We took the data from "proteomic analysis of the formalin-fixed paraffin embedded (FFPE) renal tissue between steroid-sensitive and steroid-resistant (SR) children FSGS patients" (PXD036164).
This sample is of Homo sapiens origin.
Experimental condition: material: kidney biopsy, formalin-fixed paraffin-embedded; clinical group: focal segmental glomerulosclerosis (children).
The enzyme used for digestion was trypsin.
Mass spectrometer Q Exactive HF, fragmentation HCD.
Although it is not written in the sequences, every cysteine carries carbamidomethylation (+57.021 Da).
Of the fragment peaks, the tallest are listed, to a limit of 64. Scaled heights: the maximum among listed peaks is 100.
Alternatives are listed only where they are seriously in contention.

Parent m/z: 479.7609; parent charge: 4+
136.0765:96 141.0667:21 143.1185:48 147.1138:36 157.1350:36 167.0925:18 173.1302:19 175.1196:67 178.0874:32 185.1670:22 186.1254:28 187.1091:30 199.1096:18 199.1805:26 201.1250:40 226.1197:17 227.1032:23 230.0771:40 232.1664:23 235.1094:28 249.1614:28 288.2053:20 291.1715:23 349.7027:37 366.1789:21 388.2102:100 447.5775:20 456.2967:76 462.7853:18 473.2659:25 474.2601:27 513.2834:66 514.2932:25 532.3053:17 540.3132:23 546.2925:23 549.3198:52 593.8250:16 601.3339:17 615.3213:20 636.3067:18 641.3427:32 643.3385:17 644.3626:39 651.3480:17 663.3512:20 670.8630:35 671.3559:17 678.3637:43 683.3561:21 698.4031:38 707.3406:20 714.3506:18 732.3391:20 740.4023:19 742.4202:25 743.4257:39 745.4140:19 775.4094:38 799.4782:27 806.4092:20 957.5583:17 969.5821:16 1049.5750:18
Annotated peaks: y1 +K 147.1138, y5 546.2925, y6 +H 683.3561, y10 1049.5750, y11²⁺ +H 593.8250, y13²⁺ +PG 670.8630, y13³⁺ 447.5775, y2-NH3 201.1250, immonium Y 136.0765
Best hit: ADIIYPGHGPVIHNAE(+14.02)AK (very weak) / ADIIYPGHGPVIHNAEAK(+14.02) (very weak)
Neutral mass: 1915.014 Da